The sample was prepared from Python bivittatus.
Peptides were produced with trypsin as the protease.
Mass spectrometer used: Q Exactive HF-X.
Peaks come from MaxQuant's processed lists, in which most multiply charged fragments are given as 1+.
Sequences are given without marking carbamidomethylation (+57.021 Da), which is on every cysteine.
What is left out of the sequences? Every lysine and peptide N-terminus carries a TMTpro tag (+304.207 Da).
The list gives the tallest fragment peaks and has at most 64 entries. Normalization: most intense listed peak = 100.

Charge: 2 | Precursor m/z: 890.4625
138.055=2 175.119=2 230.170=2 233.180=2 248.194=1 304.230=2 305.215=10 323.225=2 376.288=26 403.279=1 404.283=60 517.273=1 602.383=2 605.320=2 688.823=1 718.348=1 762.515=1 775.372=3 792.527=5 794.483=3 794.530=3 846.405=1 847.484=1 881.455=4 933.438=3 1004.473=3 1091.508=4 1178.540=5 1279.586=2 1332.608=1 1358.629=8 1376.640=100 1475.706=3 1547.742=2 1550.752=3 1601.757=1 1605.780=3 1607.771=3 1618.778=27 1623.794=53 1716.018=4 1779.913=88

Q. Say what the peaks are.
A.
  175.12 y1
  517.27 y5
  718.35 y8
  775.37 y9
  846.41 y10
  933.44 y11
  1004.47 y12
  1091.51 y13
  1178.54 y14
  1279.59 y15
  1376.64 y16
  688.82 y16++
  404.28 b1
  602.38 b3
  847.48 b6
  1358.63 y16-H2O
  376.29 a1
  881.46 precursor-H2O++
  1779.91 precursor
  305.22 whole tag

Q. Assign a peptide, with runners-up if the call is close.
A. VPTSSASAGSGGPASSR
How sure: confident, 99%